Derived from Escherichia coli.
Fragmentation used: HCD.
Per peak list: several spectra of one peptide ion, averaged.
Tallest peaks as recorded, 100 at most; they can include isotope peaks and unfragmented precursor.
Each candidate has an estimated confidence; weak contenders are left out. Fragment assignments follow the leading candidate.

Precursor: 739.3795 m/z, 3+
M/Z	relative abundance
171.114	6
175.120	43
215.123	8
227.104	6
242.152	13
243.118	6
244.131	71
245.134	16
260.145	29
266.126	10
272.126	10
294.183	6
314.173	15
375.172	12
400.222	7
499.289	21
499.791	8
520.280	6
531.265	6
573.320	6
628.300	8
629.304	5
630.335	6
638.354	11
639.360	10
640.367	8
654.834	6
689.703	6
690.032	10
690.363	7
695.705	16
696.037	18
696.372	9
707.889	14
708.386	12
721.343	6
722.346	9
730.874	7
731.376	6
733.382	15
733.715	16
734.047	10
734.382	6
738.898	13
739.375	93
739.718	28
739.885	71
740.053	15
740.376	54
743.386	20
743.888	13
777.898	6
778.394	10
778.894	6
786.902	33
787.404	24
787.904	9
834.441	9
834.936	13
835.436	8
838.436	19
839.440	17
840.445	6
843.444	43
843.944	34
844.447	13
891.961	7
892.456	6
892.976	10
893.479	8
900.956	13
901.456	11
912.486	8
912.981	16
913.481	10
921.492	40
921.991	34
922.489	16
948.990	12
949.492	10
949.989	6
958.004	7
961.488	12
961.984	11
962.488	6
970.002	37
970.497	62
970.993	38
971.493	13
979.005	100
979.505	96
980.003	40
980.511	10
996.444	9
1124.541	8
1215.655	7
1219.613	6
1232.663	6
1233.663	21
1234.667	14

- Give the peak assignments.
  979.01 (y17²⁺), 979.51 (y17²⁺ isotope), 739.38 (precursor³⁺), 244.13 (internal-KN(deam)), 970.50 (y17-NH3²⁺), 175.12 (y1), 843.44 (y14²⁺), 921.49 (y16²⁺), 980.00 (y17²⁺ 2nd isotope), 970.99 (y17-NH3²⁺ isotope), 970.00 (y17-H2O²⁺), 921.99 (y16²⁺ isotope), 843.94 (y14²⁺ isotope), 786.90 (y13²⁺), 260.15 (b2), 739.72 (precursor³⁺ isotope), 787.40 (y13²⁺ isotope), 499.29 (y8²⁺), 743.39 (y12²⁺), 696.04 (y18³⁺ isotope), 695.71 (y18³⁺), 922.49 (y16²⁺ 2nd isotope), 733.72 (precursor-H2O³⁺ isotope), 245.13 (internal-KN(deam) isotope), 912.98 (y16-NH3²⁺), 740.05 (precursor³⁺ 2nd isotope), 733.38 (precursor-H2O³⁺), 834.94 (y14-NH3²⁺), 971.49 (y17-NH3²⁺ 2nd isotope), 743.89 (y12²⁺ isotope), 844.45 (y14²⁺ 2nd isotope), 375.17 (b3), 778.39 (y13-NH3²⁺), 272.13 (internal-N(deam)GV), 913.48 (y16-NH3²⁺ isotope), 980.51 (y17²⁺ 3rd isotope), 892.98 (y15²⁺), 734.05 (precursor-H2O³⁺ 2nd isotope), 696.37 (y18³⁺ 2nd isotope), 834.44 (y14-H2O²⁺), 787.90 (y13²⁺ 2nd isotope), 835.44 (y14-NH3²⁺ isotope), 499.79 (y8²⁺ isotope), 912.49 (y16-H2O²⁺), 893.48 (y15²⁺ isotope), 400.22 (internal-KN(deam)GV), 630.34 (y10²⁺), 531.27 (b5), 778.89 (y13-NH3²⁺ isotope), 243.12 (b2-NH3), 777.90 (y13-H2O²⁺), 734.38 (precursor-H2O³⁺ 3rd isotope), 227.10 (internal-PE)

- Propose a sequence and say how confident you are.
  1. MKN(deam)GVISPEFDENGRPLRR (very strong)